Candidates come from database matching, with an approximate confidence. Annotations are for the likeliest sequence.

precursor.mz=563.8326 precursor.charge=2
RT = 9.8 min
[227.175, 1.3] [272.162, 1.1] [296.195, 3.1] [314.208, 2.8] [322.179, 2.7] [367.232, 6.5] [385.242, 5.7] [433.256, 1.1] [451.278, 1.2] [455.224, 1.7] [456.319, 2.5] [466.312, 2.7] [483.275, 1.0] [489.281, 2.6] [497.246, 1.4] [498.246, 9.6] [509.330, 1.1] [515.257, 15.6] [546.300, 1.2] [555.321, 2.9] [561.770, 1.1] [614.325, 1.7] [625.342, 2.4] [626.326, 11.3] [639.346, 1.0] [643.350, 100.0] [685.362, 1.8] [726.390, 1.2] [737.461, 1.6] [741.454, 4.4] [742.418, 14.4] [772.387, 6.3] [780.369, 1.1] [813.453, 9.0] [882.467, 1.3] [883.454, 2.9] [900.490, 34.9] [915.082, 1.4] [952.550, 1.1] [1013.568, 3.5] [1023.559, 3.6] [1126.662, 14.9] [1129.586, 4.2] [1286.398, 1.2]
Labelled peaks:
- y4, 489.281
- y5, 546.300
- y6, 643.350
- y6++, 322.179
- y7, 742.418
- y8, 813.453
- y9, 900.490
- y10, 1013.568
- b2, 227.175
- b3, 314.208
- b4, 385.242
- y6-H2O, 625.342
- y6-NH3, 626.326
- y9-H2O, 882.467
- y9-NH3, 883.454
- b3-H2O, 296.195
- b4-H2O, 367.232
- parent-NH3++, 555.321
- parent, 1126.662
- int LSA, 272.162
- int PGGER, 497.246
Possible peptides:
1. LLSAVPGGERK | 0.99
Mods: none; Elemental formula: C49H87N15O15; Theoretical neutral mass: 1125.6506 Da; Precursor mass error: +0.0 ppm; Intensity explained: 77%

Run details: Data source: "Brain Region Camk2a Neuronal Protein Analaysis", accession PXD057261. Species sampled: Mus musculus. Conditions of this sample: extract: BONCAT-labelled protein enrichment (DBCO beads). Proteins were digested with trypsin. The instrument used was timsTOF Pro.